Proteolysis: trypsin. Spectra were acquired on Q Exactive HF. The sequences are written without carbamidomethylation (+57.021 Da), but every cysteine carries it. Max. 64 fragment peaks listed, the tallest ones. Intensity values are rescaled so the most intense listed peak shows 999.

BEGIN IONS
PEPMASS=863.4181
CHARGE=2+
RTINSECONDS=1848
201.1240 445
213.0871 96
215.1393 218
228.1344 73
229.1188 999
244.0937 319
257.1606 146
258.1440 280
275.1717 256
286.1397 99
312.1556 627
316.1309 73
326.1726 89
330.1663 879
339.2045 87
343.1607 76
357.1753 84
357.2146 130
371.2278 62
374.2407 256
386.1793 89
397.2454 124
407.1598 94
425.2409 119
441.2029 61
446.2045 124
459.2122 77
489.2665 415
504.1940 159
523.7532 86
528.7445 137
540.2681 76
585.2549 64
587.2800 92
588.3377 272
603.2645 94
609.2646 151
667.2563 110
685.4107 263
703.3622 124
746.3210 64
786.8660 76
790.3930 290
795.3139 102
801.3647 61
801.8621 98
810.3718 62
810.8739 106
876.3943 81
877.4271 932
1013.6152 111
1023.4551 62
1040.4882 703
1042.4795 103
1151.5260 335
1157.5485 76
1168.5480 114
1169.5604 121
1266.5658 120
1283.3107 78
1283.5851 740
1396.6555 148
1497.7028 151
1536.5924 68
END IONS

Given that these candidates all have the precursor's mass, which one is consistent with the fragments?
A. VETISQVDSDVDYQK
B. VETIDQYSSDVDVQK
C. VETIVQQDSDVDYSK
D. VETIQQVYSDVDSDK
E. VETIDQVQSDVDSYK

B - VETIDQYSSDVDVQK. b and y ion matches: 6 for A, 15 for B, 5 for C, 5 for D and 7 for E.

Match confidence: 99%
Ion assignments:
* 201.1240 = a2
* 215.1393 = int. TI
* 228.1344 = int. VQ
* 229.1188 = b2
* 244.0937 = int. DQ
* 257.1606 = y2-H2O
* 258.1440 = y2-NH3
* 275.1717 = y2
* 312.1556 = b3-H2O
* 330.1663 = b3
* 343.1607 = int. DVQ
* 357.1753 = int. IDQ
* 357.2146 = y3-NH3
* 374.2407 = y3
* 425.2409 = b4-H2O
* 459.2122 = int. ETID
* 489.2665 = y4
* 540.2681 = b5-H2O
* 588.3377 = y5
* 703.3622 = y6
* 790.3930 = y7
* 877.4271 = y8
* 1023.4551 = b9
* 1040.4882 = y9
* 1151.5260 = y10-NH3
* 1168.5480 = y10
* 1169.5604 = y10 M+1
* 1283.5851 = y11
* 1396.6555 = y12
* 1497.7028 = y13